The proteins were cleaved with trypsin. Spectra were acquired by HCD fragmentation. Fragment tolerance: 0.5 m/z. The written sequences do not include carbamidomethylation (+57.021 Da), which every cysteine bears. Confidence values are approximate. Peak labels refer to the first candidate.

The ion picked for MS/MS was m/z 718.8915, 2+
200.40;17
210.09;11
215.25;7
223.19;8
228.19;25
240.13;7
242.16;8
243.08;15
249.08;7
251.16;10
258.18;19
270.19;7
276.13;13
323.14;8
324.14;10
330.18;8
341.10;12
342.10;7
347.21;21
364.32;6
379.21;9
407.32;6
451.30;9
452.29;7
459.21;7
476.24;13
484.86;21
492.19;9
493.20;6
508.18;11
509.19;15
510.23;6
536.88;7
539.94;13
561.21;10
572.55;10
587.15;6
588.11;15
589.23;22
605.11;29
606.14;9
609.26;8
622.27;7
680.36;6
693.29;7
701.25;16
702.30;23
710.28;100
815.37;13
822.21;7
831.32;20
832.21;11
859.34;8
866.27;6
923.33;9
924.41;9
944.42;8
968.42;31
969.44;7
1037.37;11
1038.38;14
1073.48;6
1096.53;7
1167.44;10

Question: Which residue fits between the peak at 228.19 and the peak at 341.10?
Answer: Here the gap is 112.91, a match for leucine or isoleucine (L/I) with its residue mass of 113.08.

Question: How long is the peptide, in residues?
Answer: It contains 12 residues.

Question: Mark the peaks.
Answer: 276.13 = y2+ +EK, 347.21 = y3+ +A, 476.24 = y4+ +E, 605.11 = y5+ +E, 831.32 = y7+ +II, 968.42 = y8+ +H, 484.86 = y8++, 1096.53 = y9+ +Q, 228.19 = b2+ +QV, 341.10 = b3+ +L, 330.18 = y3-NH3+, 459.21 = y4-NH3+, 587.15 = y5-H2O+, 210.09 = b2-H2O+, 323.14 = b3-H2O+, 324.14 = b3-NH3+, 451.30 = b4-H2O+, 589.23 = b5-NH3+, 702.30 = b6-NH3+, 815.37 = b7-NH3+, 944.42 = b8-NH3+, 1073.48 = b9-NH3+, 588.11 = b5-H2O+ or y5-NH3+, 701.25 = b6-H2O+ or y6-NH3+, 710.28 = p-H2O++, 832.21 = y7+ iso1, 969.44 = y8+ iso1

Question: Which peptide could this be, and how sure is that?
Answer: QVLQHIIEEAEK (0.99)

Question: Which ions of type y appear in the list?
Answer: y2, y3, y4, y5, y7, y8 and y9.

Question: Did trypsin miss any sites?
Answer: No.

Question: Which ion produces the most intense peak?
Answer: m/z 710.28 = p-H2O++; the whole peptide after loss of water.

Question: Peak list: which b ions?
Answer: b2 and b3.